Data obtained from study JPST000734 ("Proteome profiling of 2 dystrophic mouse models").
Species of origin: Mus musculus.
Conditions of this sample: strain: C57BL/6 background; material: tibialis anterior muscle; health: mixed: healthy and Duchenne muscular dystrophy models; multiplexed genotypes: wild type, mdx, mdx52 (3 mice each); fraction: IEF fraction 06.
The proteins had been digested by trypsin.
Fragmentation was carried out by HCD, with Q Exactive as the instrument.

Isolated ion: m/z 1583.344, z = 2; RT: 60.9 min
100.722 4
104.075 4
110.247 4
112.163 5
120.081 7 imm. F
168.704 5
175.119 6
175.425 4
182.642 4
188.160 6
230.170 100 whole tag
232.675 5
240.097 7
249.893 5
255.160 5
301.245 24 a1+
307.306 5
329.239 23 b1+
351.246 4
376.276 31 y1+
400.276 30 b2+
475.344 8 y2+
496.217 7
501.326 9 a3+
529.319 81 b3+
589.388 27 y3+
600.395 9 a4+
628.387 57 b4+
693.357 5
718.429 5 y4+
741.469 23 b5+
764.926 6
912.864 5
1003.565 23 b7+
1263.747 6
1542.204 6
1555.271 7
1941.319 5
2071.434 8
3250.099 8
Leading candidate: [TMT6plex]-VAEVLFDAADANAIEEVNLAYENVK[TMT6plex]
How sure: 0.90
Molecular formula: C136[13C]8H227N31[15N]2O46; Intensity explained: 77%; Backbone bonds with an ion: 10 of 24; Species: Mus musculus; Neutral mass: 3164.673 Da; Order taken from the database: F6-D7, A8-Y21